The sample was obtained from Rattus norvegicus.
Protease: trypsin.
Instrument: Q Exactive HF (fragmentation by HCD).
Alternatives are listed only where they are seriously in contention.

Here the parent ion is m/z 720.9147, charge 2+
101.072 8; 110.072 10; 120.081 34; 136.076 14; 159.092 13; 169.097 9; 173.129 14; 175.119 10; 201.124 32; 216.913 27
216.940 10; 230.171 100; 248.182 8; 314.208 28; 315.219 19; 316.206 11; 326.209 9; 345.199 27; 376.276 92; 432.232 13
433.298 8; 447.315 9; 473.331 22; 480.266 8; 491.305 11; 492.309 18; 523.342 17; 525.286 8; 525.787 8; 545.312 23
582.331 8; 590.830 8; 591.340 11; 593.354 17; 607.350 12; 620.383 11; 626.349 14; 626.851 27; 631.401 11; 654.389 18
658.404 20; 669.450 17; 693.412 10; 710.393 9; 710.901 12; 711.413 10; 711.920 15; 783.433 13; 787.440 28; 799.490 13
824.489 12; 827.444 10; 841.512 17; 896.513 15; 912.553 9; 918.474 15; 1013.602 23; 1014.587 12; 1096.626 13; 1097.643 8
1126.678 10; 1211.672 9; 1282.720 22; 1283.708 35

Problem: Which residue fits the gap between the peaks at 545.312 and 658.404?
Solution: It works out to 113.092, which fits leucine or isoleucine (L/I) (residue mass 113.084).

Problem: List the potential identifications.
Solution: (tmt)-DSLLEMFK(tmt)
Confidence in the match: secure

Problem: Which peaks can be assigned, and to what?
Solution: 376.276 y1, 523.342 y2, 654.389 y3, 783.433 y4, 896.513 y5, 1096.626 y7, 345.199 b1, 432.232 b2, 545.312 b3, 658.404 b4, 787.440 b5, 918.474 b6, 711.920 parent-H2O 2+, 314.208 internal SLL, 120.081 imm(F), 230.171 cleaved tag

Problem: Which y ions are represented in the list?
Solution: y1, y2, y3, y4, y5 and y7.

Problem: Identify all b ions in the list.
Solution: b1, b2, b3, b4, b5 and b6.